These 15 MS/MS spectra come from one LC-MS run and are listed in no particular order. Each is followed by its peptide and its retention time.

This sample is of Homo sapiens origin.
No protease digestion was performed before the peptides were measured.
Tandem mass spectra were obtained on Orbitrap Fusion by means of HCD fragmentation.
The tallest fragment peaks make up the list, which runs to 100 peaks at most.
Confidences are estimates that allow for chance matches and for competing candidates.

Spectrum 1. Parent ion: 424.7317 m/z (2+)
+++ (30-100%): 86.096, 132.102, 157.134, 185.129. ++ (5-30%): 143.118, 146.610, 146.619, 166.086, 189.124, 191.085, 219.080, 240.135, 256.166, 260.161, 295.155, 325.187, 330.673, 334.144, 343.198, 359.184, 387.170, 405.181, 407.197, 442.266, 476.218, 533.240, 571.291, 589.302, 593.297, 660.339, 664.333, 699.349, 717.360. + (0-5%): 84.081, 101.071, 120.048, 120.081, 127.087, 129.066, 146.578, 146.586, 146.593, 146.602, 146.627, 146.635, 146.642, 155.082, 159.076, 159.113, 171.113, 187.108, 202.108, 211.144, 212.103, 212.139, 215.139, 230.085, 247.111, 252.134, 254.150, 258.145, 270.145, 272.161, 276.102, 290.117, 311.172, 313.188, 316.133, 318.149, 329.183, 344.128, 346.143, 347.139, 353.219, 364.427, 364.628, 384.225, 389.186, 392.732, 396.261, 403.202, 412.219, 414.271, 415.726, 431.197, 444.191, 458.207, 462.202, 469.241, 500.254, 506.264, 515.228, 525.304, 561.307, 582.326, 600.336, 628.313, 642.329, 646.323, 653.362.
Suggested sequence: ALASVM(+15.99)AGL (firm)
Annotation:
132.102: y1 +L
189.124: y2 +G
260.161: y3 +A
407.197: y4 +M(+15.99)
506.264: y5 +V
593.297: y6 +S
664.333: y7 +A
185.129: b2 +AL
256.166: b3 +A
343.198: b4 +S
442.266: b5 +V
589.302: b6 +M(+15.99)
660.339: b7 +A
717.360: b8 +G
171.113: y2-H2O
389.186: y4-H2O
600.336: y7-CH4SO
646.323: y7-H2O
325.187: b4-H2O
525.304: b6-CH4SO
571.291: b6-H2O
642.329: b7-H2O
653.362: b8-CH4SO
699.349: b8-H2O
157.134: a2
414.271: a5
561.307: a6
392.732: precursor-CH4SO++
415.726: precursor-H2O++
101.071: internal-AG-CO
129.066: internal-AG
159.076: internal-AS
159.113: internal-SV-CO
187.108: internal-SV
191.085: internal-M(+15.99)A-CO
219.080: internal-M(+15.99)A
240.135: internal-ASV-H2O
247.111: internal-VM(+15.99)
254.150: internal-LAS-H2O
258.145: internal-ASV
272.161: internal-LAS
276.102: internal-M(+15.99)AG
316.133: internal-SVM(+15.99)-H2O
318.149: internal-VM(+15.99)A
334.144: internal-SVM(+15.99)
405.181: internal-ASVM(+15.99)
86.096: imm(L/I)
tR = 62.8 min

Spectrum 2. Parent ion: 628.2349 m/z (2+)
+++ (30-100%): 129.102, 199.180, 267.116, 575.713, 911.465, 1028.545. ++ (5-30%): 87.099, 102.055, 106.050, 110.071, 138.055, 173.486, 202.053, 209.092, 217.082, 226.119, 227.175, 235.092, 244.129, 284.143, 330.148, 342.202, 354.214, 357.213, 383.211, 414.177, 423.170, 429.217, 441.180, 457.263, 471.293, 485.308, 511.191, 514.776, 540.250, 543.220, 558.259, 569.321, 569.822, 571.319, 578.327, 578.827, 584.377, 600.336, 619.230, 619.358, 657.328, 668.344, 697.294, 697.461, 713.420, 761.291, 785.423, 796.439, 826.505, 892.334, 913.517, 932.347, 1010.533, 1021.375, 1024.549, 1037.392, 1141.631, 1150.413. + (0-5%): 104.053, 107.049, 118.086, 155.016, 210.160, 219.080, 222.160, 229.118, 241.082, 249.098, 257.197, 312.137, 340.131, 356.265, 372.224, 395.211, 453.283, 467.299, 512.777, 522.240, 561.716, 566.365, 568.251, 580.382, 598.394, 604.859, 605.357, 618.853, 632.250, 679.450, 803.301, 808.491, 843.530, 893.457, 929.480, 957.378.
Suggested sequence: AM(+15.99)FEHEMEES (firm)
Annotation:
106.050: y1 +S
235.092: y2 +E
1037.392: y8
219.080: b2 +AM(+15.99)
632.250: b5 +FEH
761.291: b6 +E
892.334: b7 +M
1021.375: b8 +E
511.191: b8++
1150.413: b9 +E
575.713: b9++
217.082: y2-H2O
568.251: b5-CH4SO
697.294: b6-CH4SO
957.378: b8-CH4SO
619.230: precursor-H2O++
102.055: imm(E)
104.053: imm(M)
110.071: imm(H)
tR = 35.7 min

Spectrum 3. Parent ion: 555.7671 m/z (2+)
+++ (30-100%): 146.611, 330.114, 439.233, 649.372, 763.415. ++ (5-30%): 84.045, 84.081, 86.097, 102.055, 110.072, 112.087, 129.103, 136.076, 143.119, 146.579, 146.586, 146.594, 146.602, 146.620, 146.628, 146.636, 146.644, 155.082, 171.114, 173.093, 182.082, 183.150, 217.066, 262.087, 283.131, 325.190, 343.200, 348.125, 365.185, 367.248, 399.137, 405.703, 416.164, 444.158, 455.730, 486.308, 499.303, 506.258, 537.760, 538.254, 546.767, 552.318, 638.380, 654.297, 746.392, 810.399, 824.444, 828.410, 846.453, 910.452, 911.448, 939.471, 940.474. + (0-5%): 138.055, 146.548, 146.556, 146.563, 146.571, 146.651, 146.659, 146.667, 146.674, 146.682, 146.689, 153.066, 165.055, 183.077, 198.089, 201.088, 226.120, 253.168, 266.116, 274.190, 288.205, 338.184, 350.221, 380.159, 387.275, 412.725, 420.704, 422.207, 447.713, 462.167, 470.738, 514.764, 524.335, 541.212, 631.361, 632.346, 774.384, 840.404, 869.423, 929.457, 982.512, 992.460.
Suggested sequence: EAM(+15.99)NPIRTY (firm)
Annotation:
182.082: y1 +Y
283.131: y2 +T
439.233: y3 +R
552.318: y4 +I
649.372: y5 +P
325.190: y5++
763.415: y6 +N
910.452: y7 +M(+15.99)
455.730: y7++
201.088: b2 +EA
348.125: b3 +M(+15.99)
462.167: b4 +N
828.410: b7 +PIR
929.457: b8 +T
422.207: y3-NH3
631.361: y5-H2O
632.346: y5-NH3
746.392: y6-NH3
846.453: y7-CH4SO
183.077: b2-H2O
330.114: b3-H2O
444.158: b4-H2O
541.212: b5-H2O
654.297: b6-H2O
810.399: b7-H2O
405.703: b7-H2O++
911.448: b8-H2O
102.055: a1
173.093: a2
546.767: precursor-H2O++
262.087: internal-M(+15.99)N
367.248: internal-PIR
84.045: imm(E-H2O)
86.097: imm(L/I)
112.087: imm(R-NH3)
136.076: imm(Y)
tR = 36.5 min

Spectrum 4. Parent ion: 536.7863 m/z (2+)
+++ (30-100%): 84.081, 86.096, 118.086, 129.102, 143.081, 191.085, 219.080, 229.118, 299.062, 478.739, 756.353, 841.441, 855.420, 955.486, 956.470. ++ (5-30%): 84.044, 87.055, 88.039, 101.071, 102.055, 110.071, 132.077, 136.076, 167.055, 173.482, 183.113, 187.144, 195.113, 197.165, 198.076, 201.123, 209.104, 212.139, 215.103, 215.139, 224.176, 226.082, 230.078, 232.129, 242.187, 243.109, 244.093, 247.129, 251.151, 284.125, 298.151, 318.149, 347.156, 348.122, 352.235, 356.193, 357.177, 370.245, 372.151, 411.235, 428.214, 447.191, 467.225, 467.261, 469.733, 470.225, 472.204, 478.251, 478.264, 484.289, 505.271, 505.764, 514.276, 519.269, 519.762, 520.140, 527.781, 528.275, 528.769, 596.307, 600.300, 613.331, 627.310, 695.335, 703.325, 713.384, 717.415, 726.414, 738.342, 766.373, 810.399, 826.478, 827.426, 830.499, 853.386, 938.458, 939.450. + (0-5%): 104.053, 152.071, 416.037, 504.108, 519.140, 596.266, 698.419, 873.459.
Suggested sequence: KLQNELDNV (firm)
Annotation:
118.086: y1 +V
232.129: y2 +N
347.156: y3 +D
703.325: y6 +NEL
242.187: b2 +KL
370.245: b3 +Q
484.289: b4 +N
613.331: b5 +E
726.414: b6 +L
841.441: b7 +D
955.486: b8 +N
478.251: b8++
215.103: y2-NH3
224.176: b2-H2O
352.235: b3-H2O
467.261: b4-NH3
596.307: b5-NH3
938.458: b8-NH3
469.733: b8-NH3++
698.419: a6
527.781: precursor-H2O++
528.275: precursor-NH3++
356.193: internal-LQN
357.177: internal-NEL
372.151: internal-QNE
472.204: internal-NELD
84.044: imm(E-H2O)
84.081: imm(K-NH3)
86.096: imm(L/I)
87.055: imm(N)
88.039: imm(D)
101.071: imm(Q)
102.055: imm(E)
Likely interfering peptide: SMVESELHAA (2+), giving b2 219.080, y3 298.151, b3 318.149, y4 411.235, b4 447.191, y6 627.310, y7 756.353, y8 855.420
tR = 44.5 min

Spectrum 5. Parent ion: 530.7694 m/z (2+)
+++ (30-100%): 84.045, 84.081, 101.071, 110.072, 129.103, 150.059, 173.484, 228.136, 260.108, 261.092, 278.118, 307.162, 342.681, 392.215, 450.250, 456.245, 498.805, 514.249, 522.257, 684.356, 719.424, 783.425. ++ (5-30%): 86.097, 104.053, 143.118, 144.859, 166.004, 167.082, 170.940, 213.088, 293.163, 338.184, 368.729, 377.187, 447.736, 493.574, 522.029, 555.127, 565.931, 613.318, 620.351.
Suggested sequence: KM(+15.99)THVAVQM (good); else KMTH(+15.99)VAVQM (speculative)
Annotation (first sequence):
150.059: y1 +M
278.118: y2 +Q
377.187: b3 +KM(+15.99)T
514.249: b4 +H
613.318: b5 +V
307.162: b5++
684.356: b6 +A
342.681: b6++
783.425: b7 +V
392.215: b7++
456.245: b8++ +Q
260.108: y2-H2O
261.092: y2-NH3
450.250: b4-CH4SO
719.424: b7-CH4SO
447.736: b8-NH3++
522.257: precursor-NH3++
228.136: internal-VQ
338.184: internal-THV
84.045: imm(Q-NH3)
84.081: imm(K-NH3)
101.071: imm(Q)
104.053: imm(M)
110.072: imm(H)
tR = 27.3 min

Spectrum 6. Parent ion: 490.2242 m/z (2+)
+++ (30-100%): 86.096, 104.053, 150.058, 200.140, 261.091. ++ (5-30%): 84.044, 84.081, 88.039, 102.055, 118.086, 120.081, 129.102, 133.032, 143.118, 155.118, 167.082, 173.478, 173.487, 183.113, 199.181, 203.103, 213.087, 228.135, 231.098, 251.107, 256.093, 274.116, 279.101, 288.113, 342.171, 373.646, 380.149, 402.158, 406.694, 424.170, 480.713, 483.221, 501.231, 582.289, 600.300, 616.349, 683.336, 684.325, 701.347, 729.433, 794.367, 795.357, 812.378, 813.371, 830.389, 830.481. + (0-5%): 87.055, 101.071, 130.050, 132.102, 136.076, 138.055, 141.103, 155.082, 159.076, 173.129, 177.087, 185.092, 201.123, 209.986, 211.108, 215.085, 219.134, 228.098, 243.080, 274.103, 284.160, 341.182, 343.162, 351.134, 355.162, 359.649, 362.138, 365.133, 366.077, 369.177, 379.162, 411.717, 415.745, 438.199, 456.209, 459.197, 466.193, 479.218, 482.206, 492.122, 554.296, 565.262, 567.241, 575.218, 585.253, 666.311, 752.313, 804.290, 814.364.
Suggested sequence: NLDGTVTEM (firm)
Annotation:
150.058: y1 +M
279.101: y2 +E
380.149: y3 +T
479.218: y4 +V
752.313: y7 +DGT
228.135: b2 +NL
343.162: b3 +D
501.231: b5 +GT
600.300: b6 +V
701.347: b7 +T
830.389: b8 +E
261.091: y2-H2O
362.138: y3-H2O
211.108: b2-NH3
483.221: b5-H2O
582.289: b6-H2O
683.336: b7-H2O
684.325: b7-NH3
812.378: b8-H2O
813.371: b8-NH3
87.055: a1
200.140: a2
159.076: internal-GT
173.129: internal-TV-CO
183.113: internal-TV-H2O
201.123: internal-TV
203.103: internal-TE-CO
213.087: internal-TE-H2O
231.098: internal-TE
256.093: internal-DGT-H2O
274.103: internal-DGT
84.044: imm(E-H2O)
86.096: imm(L/I)
88.039: imm(D)
102.055: imm(E)
104.053: imm(M)
tR = 58.7 min

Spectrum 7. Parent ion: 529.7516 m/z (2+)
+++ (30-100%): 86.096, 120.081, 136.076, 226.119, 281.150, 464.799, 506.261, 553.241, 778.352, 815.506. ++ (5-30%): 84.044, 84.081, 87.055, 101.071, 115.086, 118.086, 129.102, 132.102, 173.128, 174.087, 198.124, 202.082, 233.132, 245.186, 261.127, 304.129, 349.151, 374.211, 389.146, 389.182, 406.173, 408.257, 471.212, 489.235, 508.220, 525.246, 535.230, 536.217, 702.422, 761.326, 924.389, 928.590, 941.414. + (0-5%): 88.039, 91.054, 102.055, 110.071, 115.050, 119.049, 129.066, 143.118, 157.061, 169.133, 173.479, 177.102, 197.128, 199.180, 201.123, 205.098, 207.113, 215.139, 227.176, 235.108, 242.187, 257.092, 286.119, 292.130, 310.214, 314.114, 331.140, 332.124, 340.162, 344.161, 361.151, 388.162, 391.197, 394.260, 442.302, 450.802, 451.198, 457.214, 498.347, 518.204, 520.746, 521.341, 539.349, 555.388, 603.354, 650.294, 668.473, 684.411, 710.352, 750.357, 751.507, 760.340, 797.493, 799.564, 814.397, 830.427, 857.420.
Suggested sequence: NSFGFPQYV (firm)
Annotation:
118.086: y1 +V
281.150: y2 +Y
506.261: y4 +PQ
710.352: y6 +GF
857.420: y7 +F
202.082: b2 +NS
349.151: b3 +F
406.173: b4 +G
553.241: b5 +F
650.294: b6 +P
778.352: b7 +Q
941.414: b8 +Y
391.197: y3-H2O
489.235: y4-NH3
331.140: b3-H2O
332.124: b3-NH3
388.162: b4-H2O
389.146: b4-NH3
535.230: b5-H2O
536.217: b5-NH3
760.340: b7-H2O
761.326: b7-NH3
924.389: b8-NH3
87.055: a1
174.087: a2
525.246: a5
750.357: a7
520.746: precursor-H2O++
177.102: internal-FG-CO
198.124: internal-PQ-CO
205.098: internal-FG
207.113: internal-SF-CO
226.119: internal-PQ
235.108: internal-SF
292.130: internal-QY
389.182: internal-PQY
84.044: imm(Q-NH3)
101.071: imm(Q)
120.081: imm(F)
136.076: imm(Y)
Likely interfering peptide: M(+15.99)LLKTVLLL (2+), giving y1 132.102, y2 245.186, b2 261.127, b3 374.211, b5 603.354, b6 702.422, y7 799.564, b7 815.506, b8 928.590
tR = 88.7 min

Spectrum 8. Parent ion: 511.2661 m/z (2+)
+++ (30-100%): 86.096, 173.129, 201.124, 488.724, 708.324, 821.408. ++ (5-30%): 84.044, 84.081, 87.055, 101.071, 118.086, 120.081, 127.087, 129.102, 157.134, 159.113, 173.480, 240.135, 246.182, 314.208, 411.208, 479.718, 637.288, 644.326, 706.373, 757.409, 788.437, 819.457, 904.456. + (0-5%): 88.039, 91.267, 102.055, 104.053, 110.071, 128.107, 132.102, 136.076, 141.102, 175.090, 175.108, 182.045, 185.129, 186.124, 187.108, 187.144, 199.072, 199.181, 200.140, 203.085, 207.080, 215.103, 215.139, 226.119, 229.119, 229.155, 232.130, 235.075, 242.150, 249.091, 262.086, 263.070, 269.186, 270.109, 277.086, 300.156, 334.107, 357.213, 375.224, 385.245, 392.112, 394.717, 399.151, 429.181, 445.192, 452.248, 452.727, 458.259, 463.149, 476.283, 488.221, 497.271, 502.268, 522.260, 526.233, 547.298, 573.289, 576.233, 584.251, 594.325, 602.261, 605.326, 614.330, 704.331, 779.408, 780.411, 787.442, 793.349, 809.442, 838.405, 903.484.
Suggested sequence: SLIADM(+15.99)EKV (firm)
Annotation:
118.086: y1 +V
246.182: y2 +K
375.224: y3 +E
522.260: y4 +M(+15.99)
637.288: y5 +D
708.324: y6 +A
821.408: y7 +I
411.208: y7++
201.124: b2 +SL
314.208: b3 +I
385.245: b4 +A
452.727: b8++
229.155: y2-NH3
357.213: y3-H2O
458.259: y4-CH4SO
573.289: y5-CH4SO
644.326: y6-CH4SO
757.409: y7-CH4SO
173.129: a2
157.134: internal-IA-CO
185.129: internal-IA
235.075: internal-DM(+15.99)-CO
249.091: internal-M(+15.99)E-CO
263.070: internal-DM(+15.99)
277.086: internal-M(+15.99)E
300.156: internal-IAD
334.107: internal-ADM(+15.99)
392.112: internal-DM(+15.99)E
463.149: internal-ADM(+15.99)E
84.044: imm(E-H2O)
84.081: imm(K-NH3)
86.096: imm(L/I)
88.039: imm(D)
102.055: imm(E)
104.053: imm(M)
tR = 43.6 min

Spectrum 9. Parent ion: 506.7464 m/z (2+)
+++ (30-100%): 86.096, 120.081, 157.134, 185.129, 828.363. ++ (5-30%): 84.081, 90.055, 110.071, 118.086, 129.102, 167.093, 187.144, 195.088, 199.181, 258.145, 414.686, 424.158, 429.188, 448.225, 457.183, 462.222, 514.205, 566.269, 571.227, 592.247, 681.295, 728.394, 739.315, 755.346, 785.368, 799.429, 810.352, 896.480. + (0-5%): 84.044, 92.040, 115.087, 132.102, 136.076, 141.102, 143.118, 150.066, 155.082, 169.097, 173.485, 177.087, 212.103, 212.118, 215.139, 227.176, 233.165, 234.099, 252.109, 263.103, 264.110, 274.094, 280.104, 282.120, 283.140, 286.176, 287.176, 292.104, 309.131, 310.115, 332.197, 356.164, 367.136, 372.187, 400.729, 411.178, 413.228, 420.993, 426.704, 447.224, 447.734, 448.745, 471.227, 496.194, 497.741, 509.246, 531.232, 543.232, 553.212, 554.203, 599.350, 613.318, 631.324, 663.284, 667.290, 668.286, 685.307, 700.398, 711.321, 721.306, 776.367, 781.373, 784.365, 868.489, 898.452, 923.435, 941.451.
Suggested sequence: ALFDGHGGPAA (firm)
Annotation:
90.055: y1 +A
258.145: y3 +PA
372.187: y5 +GG
509.246: y6 +H
566.269: y7 +G
681.295: y8 +D
828.363: y9 +F
414.686: y9++
941.451: y10 +L
471.227: y10++
185.129: b2 +AL
332.197: b3 +F
447.224: b4 +D
755.346: b8
426.704: b9++ +P
923.435: b10 +A
462.222: b10++
663.284: y8-H2O
810.352: y9-H2O
157.134: a2
497.741: precursor-H2O++
141.102: internal-PA-CO
155.082: internal-GP
167.093: internal-GH-CO
169.097: internal-PA
195.088: internal-GH
212.103: internal-GGP
252.109: internal-GHG
263.103: internal-FD
283.140: internal-GGPA
309.131: internal-GHGG
310.115: internal-DGH
367.136: internal-DGHG
457.183: internal-FDGH
86.096: imm(L/I)
110.071: imm(H)
120.081: imm(F)
tR = 47.9 min

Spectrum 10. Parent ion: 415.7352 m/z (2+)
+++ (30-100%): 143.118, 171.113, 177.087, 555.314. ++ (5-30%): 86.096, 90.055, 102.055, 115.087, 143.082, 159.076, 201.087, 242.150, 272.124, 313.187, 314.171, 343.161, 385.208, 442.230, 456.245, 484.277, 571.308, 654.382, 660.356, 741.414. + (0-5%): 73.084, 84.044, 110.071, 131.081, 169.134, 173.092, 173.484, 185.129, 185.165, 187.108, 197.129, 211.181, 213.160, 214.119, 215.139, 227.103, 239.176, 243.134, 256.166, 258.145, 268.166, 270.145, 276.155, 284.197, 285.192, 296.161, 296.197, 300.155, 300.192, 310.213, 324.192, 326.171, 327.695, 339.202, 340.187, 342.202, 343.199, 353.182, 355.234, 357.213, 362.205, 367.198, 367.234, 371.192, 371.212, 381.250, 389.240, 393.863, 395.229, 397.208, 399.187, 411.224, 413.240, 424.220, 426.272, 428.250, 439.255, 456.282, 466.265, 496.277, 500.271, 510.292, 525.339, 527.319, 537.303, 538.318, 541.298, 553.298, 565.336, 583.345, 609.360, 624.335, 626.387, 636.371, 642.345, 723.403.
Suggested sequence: AVAAELVSA (firm)
Annotation:
90.055: y1 +A
177.087: y2 +S
276.155: y3 +V
389.240: y4 +L
660.356: y7 +AAE
171.113: b2 +AV
242.150: b3 +A
313.187: b4 +A
442.230: b5 +E
555.314: b6 +L
654.382: b7 +V
741.414: b8 +S
159.076: y2-H2O
258.145: y3-H2O
500.271: y5-H2O
571.308: y6-H2O
642.345: y7-H2O
424.220: b5-H2O
537.303: b6-H2O
636.371: b7-H2O
723.403: b8-H2O
143.118: a2
285.192: a4
527.319: a6
626.387: a7
115.087: internal-AA-CO
143.082: internal-AA
173.092: internal-AE-CO
185.165: internal-LV-CO
187.108: internal-VS
201.087: internal-AE
213.160: internal-LV
215.139: internal-EL-CO
243.134: internal-EL
272.124: internal-AAE
296.161: internal-AEL-H2O
300.192: internal-LVS
314.171: internal-AEL
324.192: internal-ELV-H2O
342.202: internal-ELV
371.192: internal-VAAE
385.208: internal-AAEL
413.240: internal-AELV
84.044: imm(E-H2O)
86.096: imm(L/I)
102.055: imm(E)
tR = 57.8 min

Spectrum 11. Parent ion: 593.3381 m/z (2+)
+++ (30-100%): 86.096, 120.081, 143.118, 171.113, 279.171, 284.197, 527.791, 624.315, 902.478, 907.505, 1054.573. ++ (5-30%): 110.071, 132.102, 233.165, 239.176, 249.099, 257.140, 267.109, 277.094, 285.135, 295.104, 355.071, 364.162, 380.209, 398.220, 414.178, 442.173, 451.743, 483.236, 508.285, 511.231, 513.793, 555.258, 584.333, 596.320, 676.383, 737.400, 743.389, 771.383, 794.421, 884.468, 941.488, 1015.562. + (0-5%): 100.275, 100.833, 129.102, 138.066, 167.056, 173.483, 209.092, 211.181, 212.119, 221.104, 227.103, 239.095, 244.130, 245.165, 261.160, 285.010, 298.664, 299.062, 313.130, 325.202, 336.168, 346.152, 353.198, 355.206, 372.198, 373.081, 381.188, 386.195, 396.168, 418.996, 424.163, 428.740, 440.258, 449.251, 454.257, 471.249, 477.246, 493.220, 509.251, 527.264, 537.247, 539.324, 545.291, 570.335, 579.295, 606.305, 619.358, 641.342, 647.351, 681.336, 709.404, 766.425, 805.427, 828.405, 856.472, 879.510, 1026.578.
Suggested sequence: GLLPEHFLFL (firm)
Annotation:
132.102: y1 +L
279.171: y2 +F
539.324: y4 +FL
676.383: y5 +H
805.427: y6 +E
902.478: y7 +P
451.743: y7++
1015.562: y8 +L
508.285: y8++
171.113: b2 +GL
284.197: b3 +L
647.351: b6 +PEH
794.421: b7 +F
907.505: b8 +L
454.257: b8++
1054.573: b9 +F
527.791: b9++
261.160: y2-H2O
884.468: y7-H2O
143.118: a2
619.358: a6
766.425: a7
879.510: a8
1026.578: a9
584.333: precursor-H2O++
209.092: internal-PE-H2O
227.103: internal-PE
249.099: internal-EH-H2O
257.140: internal-HF-CO
267.109: internal-EH
285.135: internal-HF
346.152: internal-PEH-H2O
364.162: internal-PEH
396.168: internal-EHF-H2O
398.220: internal-HFL
414.178: internal-EHF
477.246: internal-LPEH
511.231: internal-PEHF
527.264: internal-EHFL
545.291: internal-HFLF
624.315: internal-PEHFL
771.383: internal-PEHFLF
86.096: imm(L/I)
110.071: imm(H)
120.081: imm(F)
tR = 109.0 min

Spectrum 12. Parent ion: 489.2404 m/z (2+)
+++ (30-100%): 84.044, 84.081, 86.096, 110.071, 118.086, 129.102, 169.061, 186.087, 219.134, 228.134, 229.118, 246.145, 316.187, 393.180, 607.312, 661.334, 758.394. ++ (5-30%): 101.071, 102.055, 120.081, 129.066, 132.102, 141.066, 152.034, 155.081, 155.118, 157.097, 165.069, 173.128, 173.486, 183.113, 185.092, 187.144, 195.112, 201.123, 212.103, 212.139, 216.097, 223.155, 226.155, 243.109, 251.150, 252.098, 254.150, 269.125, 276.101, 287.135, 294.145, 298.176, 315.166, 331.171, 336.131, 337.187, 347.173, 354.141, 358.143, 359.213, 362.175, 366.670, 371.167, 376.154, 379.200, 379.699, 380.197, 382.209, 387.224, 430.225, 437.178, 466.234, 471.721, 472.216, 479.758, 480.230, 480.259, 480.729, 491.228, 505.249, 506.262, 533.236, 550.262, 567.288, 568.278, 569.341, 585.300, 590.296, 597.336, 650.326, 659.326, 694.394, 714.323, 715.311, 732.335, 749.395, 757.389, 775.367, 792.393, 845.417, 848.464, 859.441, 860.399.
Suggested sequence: GQGQTIM(+15.99)QV (firm)
Annotation:
118.086: y1 +V
246.145: y2 +Q
393.180: y3 +M(+15.99)
506.262: y4 +I
607.312: y5 +T
792.393: y7 +GQ
186.087: b2 +GQ
243.109: b3 +G
371.167: b4 +Q
472.216: b5 +T
585.300: b6 +I
732.335: b7 +M(+15.99)
860.399: b8 +Q
228.134: y2-H2O
229.118: y2-NH3
376.154: y3-NH3
775.367: y7-NH3
169.061: b2-NH3
354.141: b4-NH3
567.288: b6-H2O
568.278: b6-NH3
714.323: b7-H2O
715.311: b7-NH3
480.230: precursor-H2O++
480.729: precursor-NH3++
269.125: internal-GQT-H2O
287.135: internal-GQT
362.175: internal-TIM(+15.99)
84.044: imm(Q-NH3)
86.096: imm(L/I)
101.071: imm(Q)
tR = 36.4 min

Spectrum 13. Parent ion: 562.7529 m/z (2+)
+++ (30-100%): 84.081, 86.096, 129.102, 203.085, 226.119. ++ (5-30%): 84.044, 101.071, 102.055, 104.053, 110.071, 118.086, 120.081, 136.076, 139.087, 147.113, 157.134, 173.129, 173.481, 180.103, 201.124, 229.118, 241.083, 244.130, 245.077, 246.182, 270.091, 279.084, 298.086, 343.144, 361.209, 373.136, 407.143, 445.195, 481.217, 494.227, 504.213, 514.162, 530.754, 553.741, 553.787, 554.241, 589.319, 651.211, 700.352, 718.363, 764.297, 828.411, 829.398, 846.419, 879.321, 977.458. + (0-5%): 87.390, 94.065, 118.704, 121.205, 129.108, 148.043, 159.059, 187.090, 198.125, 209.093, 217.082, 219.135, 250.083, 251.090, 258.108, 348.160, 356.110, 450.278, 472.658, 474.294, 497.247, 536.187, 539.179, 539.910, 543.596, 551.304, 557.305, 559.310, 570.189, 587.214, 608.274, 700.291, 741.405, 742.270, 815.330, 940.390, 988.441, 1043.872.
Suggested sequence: M(+15.99)MQEDIDKV (good); else MM(+15.99)QEDIDKV (speculative)
Annotation (first sequence):
118.086: y1 +V
246.182: y2 +K
361.209: y3 +D
474.294: y4 +I
589.319: y5 +D
718.363: y6 +E
846.419: y7 +Q
977.458: y8 +M
279.084: b2 +M(+15.99)M
407.143: b3 +Q
536.187: b4 +E
651.211: b5 +D
764.297: b6 +I
879.321: b7 +D
504.213: b8++ +K
700.352: y6-H2O
828.411: y7-H2O
829.398: y7-NH3
343.144: b3-CH4SO
587.214: b5-CH4SO
815.330: b7-CH4SO
251.090: a2
530.754: precursor-CH4SO++
554.241: precursor-NH3++
373.136: internal-QED
84.044: imm(E-H2O)
84.081: imm(K-NH3)
86.096: imm(L/I)
101.071: imm(Q)
102.055: imm(E)
104.053: imm(M)
tR = 39.4 min

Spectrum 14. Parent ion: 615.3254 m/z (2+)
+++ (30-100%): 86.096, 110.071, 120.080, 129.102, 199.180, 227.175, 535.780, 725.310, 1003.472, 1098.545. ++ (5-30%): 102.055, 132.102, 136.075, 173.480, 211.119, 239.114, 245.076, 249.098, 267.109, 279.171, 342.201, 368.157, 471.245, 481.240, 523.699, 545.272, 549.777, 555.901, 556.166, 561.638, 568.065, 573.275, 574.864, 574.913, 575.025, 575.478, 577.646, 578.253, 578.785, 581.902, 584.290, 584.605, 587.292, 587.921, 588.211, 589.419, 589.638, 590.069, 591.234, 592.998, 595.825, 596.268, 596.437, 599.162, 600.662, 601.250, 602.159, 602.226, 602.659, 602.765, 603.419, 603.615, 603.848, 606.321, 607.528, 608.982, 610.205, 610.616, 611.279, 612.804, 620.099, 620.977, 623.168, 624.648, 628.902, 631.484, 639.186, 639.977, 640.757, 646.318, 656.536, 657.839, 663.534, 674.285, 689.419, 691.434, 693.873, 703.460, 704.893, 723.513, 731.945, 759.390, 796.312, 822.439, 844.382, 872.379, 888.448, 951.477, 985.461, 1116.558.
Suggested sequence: LLDELTHEFL (firm)
Annotation:
132.102: y1 +L
279.171: y2 +F
545.272: y4 +HE
646.318: y5 +T
888.448: y7 +EL
1003.472: y8 +D
1116.558: y9 +L
227.175: b2 +LL
342.201: b3 +D
471.245: b4 +E
822.439: b7 +LTH
951.477: b8 +E
1098.545: b9 +F
549.777: b9++
985.461: y8-H2O
199.180: a2
606.321: precursor-H2O++
211.119: internal-TH-CO
239.114: internal-TH
245.076: internal-DE
249.098: internal-HE-H2O
267.109: internal-HE
368.157: internal-THE
481.240: internal-ELTH
86.096: imm(L/I)
102.055: imm(E)
110.071: imm(H)
120.080: imm(F)
tR = 95.9 min

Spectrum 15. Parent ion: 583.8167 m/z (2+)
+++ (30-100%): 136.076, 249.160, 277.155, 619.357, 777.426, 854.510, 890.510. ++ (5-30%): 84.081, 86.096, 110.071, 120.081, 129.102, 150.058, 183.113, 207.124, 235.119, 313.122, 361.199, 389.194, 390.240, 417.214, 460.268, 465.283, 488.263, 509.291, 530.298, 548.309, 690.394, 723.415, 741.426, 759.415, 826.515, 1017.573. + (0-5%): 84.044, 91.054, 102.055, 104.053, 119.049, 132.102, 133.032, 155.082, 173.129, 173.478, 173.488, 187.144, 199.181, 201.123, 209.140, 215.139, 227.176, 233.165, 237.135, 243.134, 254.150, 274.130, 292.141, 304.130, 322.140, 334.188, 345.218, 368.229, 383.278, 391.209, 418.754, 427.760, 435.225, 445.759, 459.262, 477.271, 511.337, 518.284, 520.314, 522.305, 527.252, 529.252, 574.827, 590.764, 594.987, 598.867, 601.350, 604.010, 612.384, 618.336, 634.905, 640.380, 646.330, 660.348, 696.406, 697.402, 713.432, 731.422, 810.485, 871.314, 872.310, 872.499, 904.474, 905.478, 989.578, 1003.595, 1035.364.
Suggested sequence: RLLQETLYM (firm)
Annotation:
150.058: y1 +M
313.122: y2 +Y
527.252: y4 +TL
383.278: b3 +RLL
511.337: b4 +Q
640.380: b5 +E
741.426: b6 +T
854.510: b7 +L
427.760: b7++
1017.573: b8 +Y
509.291: b8++
723.415: b6-H2O
418.754: b7-H2O++
612.384: a5
713.432: a6
826.515: a7
989.578: a8
84.044: imm(E-H2O)
86.096: imm(L/I)
102.055: imm(E)
104.053: imm(M)
136.076: imm(Y)
Likely interfering peptide: YLLSAPGPHVL (2+), giving y1 132.102, b2 277.155, y3 368.229, b3 390.240, y4 465.283, b4 477.271, y5 522.305, b5 548.309, y6 619.357, y7 690.394, y8 777.426, y9 890.510, y10 1003.595
tR = 72.9 min